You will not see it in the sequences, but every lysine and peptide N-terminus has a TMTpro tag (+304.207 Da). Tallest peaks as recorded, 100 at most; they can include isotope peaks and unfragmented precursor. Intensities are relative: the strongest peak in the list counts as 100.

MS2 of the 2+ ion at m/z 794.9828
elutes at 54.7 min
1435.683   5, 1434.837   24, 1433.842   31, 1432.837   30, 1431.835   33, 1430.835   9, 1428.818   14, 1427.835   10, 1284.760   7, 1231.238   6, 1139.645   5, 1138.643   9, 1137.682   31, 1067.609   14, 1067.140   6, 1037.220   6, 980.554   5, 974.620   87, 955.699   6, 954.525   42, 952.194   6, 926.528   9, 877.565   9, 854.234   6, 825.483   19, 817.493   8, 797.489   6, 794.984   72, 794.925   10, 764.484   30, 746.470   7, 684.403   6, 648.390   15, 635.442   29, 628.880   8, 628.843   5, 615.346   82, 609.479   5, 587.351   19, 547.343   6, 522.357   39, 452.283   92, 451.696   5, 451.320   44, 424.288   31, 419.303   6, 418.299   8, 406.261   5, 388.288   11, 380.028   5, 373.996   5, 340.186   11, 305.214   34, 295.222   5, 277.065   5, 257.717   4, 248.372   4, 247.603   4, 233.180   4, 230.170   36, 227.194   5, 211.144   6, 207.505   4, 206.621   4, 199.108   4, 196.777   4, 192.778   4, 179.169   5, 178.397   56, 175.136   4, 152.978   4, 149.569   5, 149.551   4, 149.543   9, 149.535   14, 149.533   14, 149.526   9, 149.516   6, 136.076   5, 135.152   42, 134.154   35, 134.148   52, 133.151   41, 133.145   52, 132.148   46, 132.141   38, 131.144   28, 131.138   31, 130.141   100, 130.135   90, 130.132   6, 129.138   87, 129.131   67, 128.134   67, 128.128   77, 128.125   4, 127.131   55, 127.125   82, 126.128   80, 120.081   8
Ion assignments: 451.32 = y1 +K; 522.36 = y2 +A; 635.44 = y3 +L; 764.48 = y4 +E; 877.57 = y5 +I; 974.62 = y6 +P; 1137.68 = y7 +Y; 452.28 = b1 +F; 615.35 = b2 +Y; 825.48 = b4 +PI; 954.53 = b5 +E; 1067.61 = b6 +L; 1138.64 = b7 +A; 746.47 = y4-H2O; 424.29 = a1; 587.35 = a2; 684.40 = a3; 797.49 = a4; 926.53 = a5; 794.98 = precursor++; 211.14 = PI internal; 340.19 = PIE internal; 120.08 = Imm-F; 136.08 = Imm-Y; 305.21 = tag ion; 126.13 = tag reporter; 127.13 = tag reporter; 127.13 = tag reporter; 128.13 = tag reporter; 128.13 = tag reporter; 128.13 = tag reporter; 129.13 = tag reporter; 129.14 = tag reporter; 130.13 = tag reporter; 130.14 = tag reporter; 130.14 = tag reporter; 131.14 = tag reporter; 131.14 = tag reporter; 132.14 = tag reporter; 132.15 = tag reporter; 133.15 = tag reporter; 133.15 = tag reporter; 134.15 = tag reporter; 134.15 = tag reporter; 135.15 = tag reporter; 1139.65 = b7 13C
Peptide: FYPIELAK
Confidence: secure
Share of listed intensity explained: 78%
Bonds covered: 7 of 7
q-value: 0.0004
Source protein: Aminomethyltransferase, mitochondrial (GCV1, P48015)
Measured neutral mass: 1587.951 Da
Stretches of unproven order: none

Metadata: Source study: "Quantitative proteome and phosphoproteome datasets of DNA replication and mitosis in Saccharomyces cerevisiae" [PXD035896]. The specimen is from Saccharomyces cerevisiae. Conditions of this sample: strain: W303; material: cells; genotype: wild type; medium: YEPD (yeast extract, peptone, glucose); method: TMT isobaric labelling. enzyme=trypsin. Fragmentation was carried out by HCD.